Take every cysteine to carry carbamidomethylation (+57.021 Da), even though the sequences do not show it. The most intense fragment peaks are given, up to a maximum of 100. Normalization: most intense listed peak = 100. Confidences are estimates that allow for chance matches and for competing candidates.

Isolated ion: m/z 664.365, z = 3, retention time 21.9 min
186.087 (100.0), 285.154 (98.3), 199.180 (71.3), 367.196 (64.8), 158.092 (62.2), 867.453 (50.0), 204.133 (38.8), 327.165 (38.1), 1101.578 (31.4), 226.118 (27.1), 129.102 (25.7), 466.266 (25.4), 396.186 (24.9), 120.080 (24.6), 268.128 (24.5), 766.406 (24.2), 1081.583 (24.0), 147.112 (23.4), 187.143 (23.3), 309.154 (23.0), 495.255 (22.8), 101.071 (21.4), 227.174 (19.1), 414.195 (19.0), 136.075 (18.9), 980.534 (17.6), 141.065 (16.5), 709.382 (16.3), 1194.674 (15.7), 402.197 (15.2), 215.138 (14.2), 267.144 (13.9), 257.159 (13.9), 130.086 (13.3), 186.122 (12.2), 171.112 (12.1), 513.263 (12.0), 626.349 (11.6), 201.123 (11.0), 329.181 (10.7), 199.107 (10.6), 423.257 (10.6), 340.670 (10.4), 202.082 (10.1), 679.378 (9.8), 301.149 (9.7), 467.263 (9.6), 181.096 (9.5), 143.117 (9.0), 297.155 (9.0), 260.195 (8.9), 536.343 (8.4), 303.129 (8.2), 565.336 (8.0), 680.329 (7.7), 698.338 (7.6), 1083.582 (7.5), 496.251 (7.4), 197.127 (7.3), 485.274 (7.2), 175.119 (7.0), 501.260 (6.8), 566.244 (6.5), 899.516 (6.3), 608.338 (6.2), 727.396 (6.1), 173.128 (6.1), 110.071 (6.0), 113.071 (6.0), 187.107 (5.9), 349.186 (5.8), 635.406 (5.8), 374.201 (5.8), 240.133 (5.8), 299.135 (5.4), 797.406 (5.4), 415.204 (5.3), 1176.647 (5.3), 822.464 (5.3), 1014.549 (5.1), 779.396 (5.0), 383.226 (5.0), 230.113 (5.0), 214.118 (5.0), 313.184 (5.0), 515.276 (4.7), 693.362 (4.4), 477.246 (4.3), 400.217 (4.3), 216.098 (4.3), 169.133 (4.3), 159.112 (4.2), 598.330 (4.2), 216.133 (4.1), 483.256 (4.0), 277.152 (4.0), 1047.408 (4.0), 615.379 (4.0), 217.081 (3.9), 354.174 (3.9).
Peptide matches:
1. NAVPTQSVLTITSNVVYGK: 99%
Mods: none | Monoisotopic mass: 1990.0735 Da | Intensity explained: 67% | Backbone bonds with an ion: 16 of 18 | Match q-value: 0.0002
Peak annotations:
b2 186.09
b3 285.15
y3 367.20
a2 158.09
y8 867.45
y2 204.13
internal-PTQ 327.17
y1-H2O 129.10
y4 466.27
b3-NH3 268.13
y7 766.41
y10 1081.58
y1 147.11
internal-LT-CO 187.14
internal-PTQ-H2O 309.15
imm(Q) 101.07
internal-PTQS 414.20
imm(Y) 136.08
y9 980.53
y11 1194.67
internal-TSNV 402.20
internal-LT 215.14
b3-H2O 267.14
a3 257.16
y1-NH3 130.09
y2-H2O 186.12
internal-AV 171.11
internal-PTQSV 513.26
y18³⁺ 626.35
internal-PT 199.11
internal-SN 202.08
y6 679.38
internal-SNV 301.15
internal-PT-H2O 181.10
internal-AV-CO 143.12
internal-TSN 303.13
y5 565.34
b7-H2O 680.33
b7 698.34
internal-VP 197.13
y2-NH3 187.11
y3-H2O 349.19
b8 797.41
y11-H2O 1176.65
b8-H2O 779.40
internal-TQ 230.11
internal-NV 214.12
internal-NVV 313.18
internal-SNVV 400.22
internal-QS 216.10
internal-VP-CO 169.13
b5 483.26
Probably mixed in: LLSDTYVLYLK/2 at m/z 664.38, with b2 227.17, y2 260.20, y3 423.26, y4 536.34, y5 635.41, y7 899.52, y8 1014.55, y9 1101.58

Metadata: Proteolytic enzyme: trypsin. Note that the data were acquired on Q Exactive HF with HCD fragmentation.